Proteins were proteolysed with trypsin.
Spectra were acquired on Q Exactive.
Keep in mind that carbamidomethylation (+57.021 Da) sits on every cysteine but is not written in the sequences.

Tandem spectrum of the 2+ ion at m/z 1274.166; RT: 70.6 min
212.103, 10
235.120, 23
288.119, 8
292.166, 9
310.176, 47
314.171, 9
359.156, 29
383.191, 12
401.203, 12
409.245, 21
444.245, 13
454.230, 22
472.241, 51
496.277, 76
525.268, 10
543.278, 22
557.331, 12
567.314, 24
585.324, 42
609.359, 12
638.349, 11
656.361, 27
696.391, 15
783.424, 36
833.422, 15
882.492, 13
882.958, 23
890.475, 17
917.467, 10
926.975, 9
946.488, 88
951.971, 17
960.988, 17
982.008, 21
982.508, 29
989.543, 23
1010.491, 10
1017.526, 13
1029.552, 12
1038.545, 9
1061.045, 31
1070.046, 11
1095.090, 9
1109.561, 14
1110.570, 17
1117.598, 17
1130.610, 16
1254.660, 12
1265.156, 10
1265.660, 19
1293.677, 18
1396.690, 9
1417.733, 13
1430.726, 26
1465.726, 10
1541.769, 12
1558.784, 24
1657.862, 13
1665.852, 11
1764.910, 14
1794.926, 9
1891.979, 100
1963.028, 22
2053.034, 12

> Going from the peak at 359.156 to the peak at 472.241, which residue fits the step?
The distance between the peaks is 113.085, which fits the residue mass of leucine or isoleucine (L/I), 113.084.

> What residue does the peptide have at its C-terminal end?
Lysine, i.e. K.

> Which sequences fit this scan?
ASAELLAPHVQHYTFVSSISVYK
Probability correct: 0.99

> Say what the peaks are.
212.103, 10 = b3-18
235.120, 23 = internal PH
288.119, 8 = internal SAE
292.166, 9 = y2-18
310.176, 47 = y2
314.171, 9 = internal AEL
359.156, 29 = b4
383.191, 12 = none
401.203, 12 = internal SAEL
409.245, 21 = y3
444.245, 13 = a5
454.230, 22 = b5-18
472.241, 51 = b5
496.277, 76 = y4
525.268, 10 = none
543.278, 22 = none
557.331, 12 = a6
567.314, 24 = b6-18
585.324, 42 = b6
609.359, 12 = y5
638.349, 11 = b7-18
656.361, 27 = b7
696.391, 15 = y6
783.424, 36 = y7
833.422, 15 = b15(2+)
882.492, 13 = y8
882.958, 23 = b16(2+)
890.475, 17 = b9
917.467, 10 = b17-18(2+)
926.975, 9 = none
946.488, 88 = y16(2+)
951.971, 17 = none
960.988, 17 = b18-18(2+)
982.008, 21 = y17(2+)
982.508, 29 = y17(2+) isotope
989.543, 23 = b10
1010.491, 10 = none
1017.526, 13 = b19-18(2+)
1029.552, 12 = y9
1038.545, 9 = y18(2+)
1061.045, 31 = b20-18(2+)
1070.046, 11 = b20(2+)
1095.090, 9 = y19(2+)
1109.561, 14 = none
1110.570, 17 = b21-18(2+)
1117.598, 17 = b11
1130.610, 16 = y10
1254.660, 12 = b12
1265.156, 10 = prec-18(2+)
1265.660, 19 = prec-17(2+)
1293.677, 18 = y11
1396.690, 9 = none
1417.733, 13 = b13
1430.726, 26 = y12
1465.726, 10 = none
1541.769, 12 = y13-17
1558.784, 24 = y13
1657.862, 13 = y14
1665.852, 11 = b15
1764.910, 14 = b16
1794.926, 9 = y15
1891.979, 100 = y16
1963.028, 22 = y17
2053.034, 12 = none